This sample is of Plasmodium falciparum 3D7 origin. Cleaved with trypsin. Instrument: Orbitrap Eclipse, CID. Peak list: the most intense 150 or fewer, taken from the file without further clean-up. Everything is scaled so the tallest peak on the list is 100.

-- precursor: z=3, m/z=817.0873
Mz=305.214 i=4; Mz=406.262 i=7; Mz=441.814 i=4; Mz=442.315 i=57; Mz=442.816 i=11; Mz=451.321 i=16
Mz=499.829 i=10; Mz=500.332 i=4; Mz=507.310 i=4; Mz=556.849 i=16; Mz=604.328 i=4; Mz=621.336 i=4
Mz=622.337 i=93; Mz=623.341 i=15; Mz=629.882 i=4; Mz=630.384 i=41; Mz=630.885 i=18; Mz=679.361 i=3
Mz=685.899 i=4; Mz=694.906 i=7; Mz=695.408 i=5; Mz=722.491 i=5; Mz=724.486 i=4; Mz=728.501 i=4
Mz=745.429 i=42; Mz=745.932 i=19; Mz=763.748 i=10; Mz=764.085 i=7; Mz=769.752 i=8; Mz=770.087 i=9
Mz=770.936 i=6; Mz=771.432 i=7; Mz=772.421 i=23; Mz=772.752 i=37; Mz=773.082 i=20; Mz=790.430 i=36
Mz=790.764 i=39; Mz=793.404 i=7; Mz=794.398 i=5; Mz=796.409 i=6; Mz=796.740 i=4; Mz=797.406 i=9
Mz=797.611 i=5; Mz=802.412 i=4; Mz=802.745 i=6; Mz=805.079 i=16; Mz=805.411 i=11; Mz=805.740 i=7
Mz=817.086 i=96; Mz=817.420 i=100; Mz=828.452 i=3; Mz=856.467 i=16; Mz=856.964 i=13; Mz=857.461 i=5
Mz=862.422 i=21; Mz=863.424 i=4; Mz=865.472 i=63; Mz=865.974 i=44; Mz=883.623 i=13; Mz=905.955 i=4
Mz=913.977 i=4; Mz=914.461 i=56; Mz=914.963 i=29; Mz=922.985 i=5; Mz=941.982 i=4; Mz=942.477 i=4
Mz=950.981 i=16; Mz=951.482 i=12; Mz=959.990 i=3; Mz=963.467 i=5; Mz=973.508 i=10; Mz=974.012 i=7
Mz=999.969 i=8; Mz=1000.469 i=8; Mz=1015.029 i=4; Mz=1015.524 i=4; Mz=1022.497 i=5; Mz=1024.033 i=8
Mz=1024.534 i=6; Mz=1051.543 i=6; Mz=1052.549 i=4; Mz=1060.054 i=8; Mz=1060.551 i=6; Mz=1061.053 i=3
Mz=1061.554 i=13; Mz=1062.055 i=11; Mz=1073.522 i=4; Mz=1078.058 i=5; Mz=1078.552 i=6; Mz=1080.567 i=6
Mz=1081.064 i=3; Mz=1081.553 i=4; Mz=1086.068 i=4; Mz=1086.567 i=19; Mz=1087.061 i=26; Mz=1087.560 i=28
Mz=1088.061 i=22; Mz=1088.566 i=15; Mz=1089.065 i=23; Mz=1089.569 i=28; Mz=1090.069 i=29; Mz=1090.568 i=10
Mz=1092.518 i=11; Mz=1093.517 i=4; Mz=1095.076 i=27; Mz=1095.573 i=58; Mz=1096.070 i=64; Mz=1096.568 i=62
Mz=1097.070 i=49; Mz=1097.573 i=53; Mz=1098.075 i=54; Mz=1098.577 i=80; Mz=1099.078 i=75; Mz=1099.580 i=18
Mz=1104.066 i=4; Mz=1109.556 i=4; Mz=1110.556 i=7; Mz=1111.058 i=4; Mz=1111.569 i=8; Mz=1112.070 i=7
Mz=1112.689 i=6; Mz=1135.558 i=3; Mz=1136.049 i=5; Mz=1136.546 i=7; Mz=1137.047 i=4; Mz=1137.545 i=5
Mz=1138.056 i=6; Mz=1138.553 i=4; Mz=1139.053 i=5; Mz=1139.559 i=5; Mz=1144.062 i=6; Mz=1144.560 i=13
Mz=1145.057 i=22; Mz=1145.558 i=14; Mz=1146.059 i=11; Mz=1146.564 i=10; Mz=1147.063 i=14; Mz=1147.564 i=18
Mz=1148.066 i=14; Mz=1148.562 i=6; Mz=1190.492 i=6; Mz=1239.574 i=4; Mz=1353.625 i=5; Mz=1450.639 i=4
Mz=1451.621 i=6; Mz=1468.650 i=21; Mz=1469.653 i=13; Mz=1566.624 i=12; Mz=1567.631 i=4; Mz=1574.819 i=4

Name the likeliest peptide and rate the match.
(tmtpro)-TTDGNS(ph)TEFNDK(tmtpro)K(tmtpro) [strong, 85%]; or (tmtpro)-TTDGNST(ph)EFNDK(tmtpro)K(tmtpro) [very weak, 10%]

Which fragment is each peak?
* 305.214 = cleaved tag
* 406.262 = b1+
* 442.315 = y2++
* 442.816 = y2++ M+1
* 451.321 = y1+
* 499.829 = y3++
* 500.332 = y3++ M+1
* 507.310 = b2+
* 556.849 = y4++
* 604.328 = b3-H2O+
* 622.337 = b3+
* 623.341 = b3+ M+1
* 630.384 = y5++
* 630.885 = y5++ M+1
* 679.361 = b4+
* 685.899 = y6-H2O++
* 694.906 = y6++
* 695.408 = y6++ M+1
* 745.429 = y7++
* 745.932 = y7++ M+1
* 793.404 = b5+
* 817.086 = prec+++
* 817.420 = prec+++ M+1
* 862.422 = b6-H3PO4+
* 863.424 = b6-H3PO4+ M+1
* 865.472 = y10-H3PO4++
* 865.974 = y10-H3PO4++ M+1
* 883.623 = y2+
* 905.955 = y10-NH3++
* 914.461 = y10++
* 914.963 = y10++ M+1
* 922.985 = y11-H3PO4++
* 950.981 = b12-H3PO4++
* 951.482 = b12-H3PO4++ M+1
* 963.467 = b7-H3PO4+
* 973.508 = y12-H3PO4++
* 974.012 = y12-H3PO4++ M+1
* 999.969 = b12++
* 1000.469 = b12++ M+1
* 1022.497 = y12++
* 1092.518 = b8-H3PO4+
* 1093.517 = b8-H3PO4+ M+1
* 1112.689 = y4+
* 1190.492 = b8+
* 1239.574 = b9-H3PO4+
* 1353.625 = b10-H3PO4+
* 1468.650 = b11-H3PO4+
* 1469.653 = b11-H3PO4+ M+1
* 1566.624 = b11+
* 1567.631 = b11+ M+1

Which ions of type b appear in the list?
b1, b2, b3, b4, b5, b8, b11 and b12.